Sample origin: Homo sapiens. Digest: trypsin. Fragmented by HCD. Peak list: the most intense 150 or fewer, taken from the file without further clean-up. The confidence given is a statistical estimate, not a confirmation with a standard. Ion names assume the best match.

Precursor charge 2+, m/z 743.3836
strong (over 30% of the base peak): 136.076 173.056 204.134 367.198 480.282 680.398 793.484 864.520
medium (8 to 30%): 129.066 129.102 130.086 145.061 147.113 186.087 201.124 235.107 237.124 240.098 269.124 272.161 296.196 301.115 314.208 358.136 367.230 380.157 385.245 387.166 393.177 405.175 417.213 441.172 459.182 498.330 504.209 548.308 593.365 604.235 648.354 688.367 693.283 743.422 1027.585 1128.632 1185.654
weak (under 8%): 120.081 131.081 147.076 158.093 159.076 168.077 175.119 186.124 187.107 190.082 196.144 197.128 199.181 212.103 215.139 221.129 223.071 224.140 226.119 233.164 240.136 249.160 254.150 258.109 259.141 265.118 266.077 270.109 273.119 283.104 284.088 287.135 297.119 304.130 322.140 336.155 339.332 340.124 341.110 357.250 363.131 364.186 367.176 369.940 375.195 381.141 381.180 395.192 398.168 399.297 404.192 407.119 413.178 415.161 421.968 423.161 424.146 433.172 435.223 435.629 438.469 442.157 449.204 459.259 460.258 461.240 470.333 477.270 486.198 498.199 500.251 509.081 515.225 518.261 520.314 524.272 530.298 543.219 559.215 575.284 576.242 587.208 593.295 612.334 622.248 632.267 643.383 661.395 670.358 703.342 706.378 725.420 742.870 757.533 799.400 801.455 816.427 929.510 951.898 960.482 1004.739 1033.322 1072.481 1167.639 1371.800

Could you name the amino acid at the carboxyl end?
K, that is, lysine.

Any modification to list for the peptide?
Yes, the peptide bears carbamylation on the N-terminus.

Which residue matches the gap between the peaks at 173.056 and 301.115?
The gap comes to 128.059. The residue that fits is glutamine (Q), residue mass 128.059.

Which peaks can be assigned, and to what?
129.102 (y1-18); 130.086 (y1-17); 131.081 (int. GT-28); 136.076 (Imm-Y); 145.061 (a1); 147.113 (y1); 158.093 (int. QG-28); 159.076 (int. GT); 173.056 (b1); 186.087 (int. QG); 186.124 (y2-18); 187.107 (y2-17); 201.124 (int. LS); 204.134 (y2); 235.107 (int. YA); 237.124 (int. TY-28); 254.150 (int. ALS-18); 265.118 (int. TY); 269.124 (int. QGT-18); 272.161 (int. ALS); 273.119 (a2); 283.104 (b2-18); 284.088 (b2-17); 287.135 (int. QGT); 296.196 (int. LSL-18); 301.115 (b2); 304.130 (int. GTY-18); 314.208 (int. LSL); 322.140 (int. GTY); 336.155 (int. TYA); 340.124 (b3-18); 341.110 (b3-17); 358.136 (b3); 367.198 (y3); 385.245 (int. ALSL); 393.177 (int. GTYA); 435.223 (int. YALS); 441.172 (b4-18); 442.157 (b4-17); 459.182 (b4); 477.270 (int. SLIY); 480.282 (y4); 593.365 (y5); 604.235 (b5-18); 622.248 (b5); 648.354 (y12-18^2+); 680.398 (y6); 693.283 (b6); 793.484 (y7); 864.520 (y8); 1027.585 (y9); 1128.632 (y10); 1167.639 (y11-18); 1185.654 (y11)

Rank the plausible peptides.
[Carbamyl]-EQGTYALSLIYGK
ID confidence: very strong, 99%
Other candidates: none

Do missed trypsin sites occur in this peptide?
No missed sites.